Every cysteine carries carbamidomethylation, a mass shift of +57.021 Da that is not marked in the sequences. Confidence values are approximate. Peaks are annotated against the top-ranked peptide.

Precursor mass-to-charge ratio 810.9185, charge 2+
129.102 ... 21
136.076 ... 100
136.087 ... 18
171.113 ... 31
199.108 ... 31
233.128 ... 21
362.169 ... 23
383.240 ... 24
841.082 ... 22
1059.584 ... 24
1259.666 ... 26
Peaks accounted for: 383.240 = y3; 1059.584 = y9; 1259.666 = y11; 199.108 = b2; 362.169 = b3; 129.102 = y1-H2O; 171.113 = a2; 136.076 = immonium Y
Peptide candidates:
- TPYAETVIYEAHVK (90%)
PTMs: none | Elemental formula: C75H113N17O23 | Calculated mass: 1619.8195 Da | Mass error: +1.8 ppm | Matched intensity: 82% | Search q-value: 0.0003 | Neutral mass: 1619.822 Da | Residues whose order the peaks leave open: T1-P2, A4-E5, T6-A11, H12-K14

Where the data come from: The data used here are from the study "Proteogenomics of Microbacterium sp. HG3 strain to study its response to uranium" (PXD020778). Source species: Microbacterium sp. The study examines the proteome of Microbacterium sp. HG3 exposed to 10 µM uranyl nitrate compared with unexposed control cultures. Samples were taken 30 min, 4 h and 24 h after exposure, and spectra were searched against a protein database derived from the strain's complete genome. Protease: trypsin. MS used: Q Exactive HF.